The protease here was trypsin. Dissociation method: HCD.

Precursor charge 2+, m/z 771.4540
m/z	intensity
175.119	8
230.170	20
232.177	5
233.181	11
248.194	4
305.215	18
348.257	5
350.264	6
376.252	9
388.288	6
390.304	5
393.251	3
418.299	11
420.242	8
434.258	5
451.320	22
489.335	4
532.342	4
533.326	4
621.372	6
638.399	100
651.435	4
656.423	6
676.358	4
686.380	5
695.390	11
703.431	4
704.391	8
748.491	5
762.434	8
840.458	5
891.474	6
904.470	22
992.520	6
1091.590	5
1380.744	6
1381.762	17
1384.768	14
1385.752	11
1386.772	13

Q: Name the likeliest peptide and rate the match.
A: (tmtpro)-LNTEETVK(tmtpro) - 99%

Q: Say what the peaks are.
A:
305.215	cleaved tag
390.304	a1+
418.299	b1+
451.320	y1+
532.342	b2+
651.435	y3+
762.434	b4+
891.474	b5+
992.520	b6+
1091.590	b7+

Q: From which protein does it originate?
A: Phosphatidylinositol 4,5-bisphosphate 3-kinase catalytic subunit beta isoform (PIK3CB, P42338, Homo sapiens), residues 343 to 350.

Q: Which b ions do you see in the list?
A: b1, b2, b4, b5, b6 and b7.

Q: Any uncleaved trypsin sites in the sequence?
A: No site was missed.

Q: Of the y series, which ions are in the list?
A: y1 and y3.